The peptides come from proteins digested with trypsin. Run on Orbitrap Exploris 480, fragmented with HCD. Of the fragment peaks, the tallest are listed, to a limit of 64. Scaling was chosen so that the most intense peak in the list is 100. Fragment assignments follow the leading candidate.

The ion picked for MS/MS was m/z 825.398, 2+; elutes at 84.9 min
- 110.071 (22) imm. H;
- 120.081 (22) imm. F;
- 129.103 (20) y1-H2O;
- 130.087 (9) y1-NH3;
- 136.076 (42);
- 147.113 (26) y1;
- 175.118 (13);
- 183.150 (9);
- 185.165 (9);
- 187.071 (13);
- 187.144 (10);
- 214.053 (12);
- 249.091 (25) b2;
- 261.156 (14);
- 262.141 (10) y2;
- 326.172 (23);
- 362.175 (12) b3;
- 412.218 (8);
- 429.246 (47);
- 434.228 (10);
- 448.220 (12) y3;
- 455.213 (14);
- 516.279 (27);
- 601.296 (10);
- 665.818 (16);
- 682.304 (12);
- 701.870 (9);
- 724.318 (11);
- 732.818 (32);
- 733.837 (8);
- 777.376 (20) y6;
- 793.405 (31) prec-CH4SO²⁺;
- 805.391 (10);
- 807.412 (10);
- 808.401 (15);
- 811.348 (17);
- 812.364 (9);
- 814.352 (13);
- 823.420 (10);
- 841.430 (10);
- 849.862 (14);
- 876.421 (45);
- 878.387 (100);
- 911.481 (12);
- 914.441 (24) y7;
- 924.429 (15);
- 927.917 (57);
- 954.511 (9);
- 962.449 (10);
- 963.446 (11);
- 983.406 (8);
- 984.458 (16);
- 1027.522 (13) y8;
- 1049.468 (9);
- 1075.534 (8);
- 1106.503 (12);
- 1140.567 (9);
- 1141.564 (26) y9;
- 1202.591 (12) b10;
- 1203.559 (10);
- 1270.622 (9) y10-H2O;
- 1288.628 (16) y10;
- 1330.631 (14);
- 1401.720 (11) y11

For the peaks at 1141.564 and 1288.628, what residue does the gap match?
Between the peaks lies a gap of 147.064, matching phenylalanine (F), for which the residue mass is 147.068.

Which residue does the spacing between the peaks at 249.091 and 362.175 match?
The residue mass of leucine or isoleucine (L/I) is 113.084, which matches the gap of 113.084.

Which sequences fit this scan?
TM(ox)LFNIHSLEWDK
How sure: 90%

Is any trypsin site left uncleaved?
Count: 0.

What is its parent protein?
Glycerol kinase (Gk, Q63060), residues 205 to 217 (other genes whose proteins hold it: 1).

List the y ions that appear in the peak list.
y1, y2, y3, y6, y7, y8, y9, y10 and y11.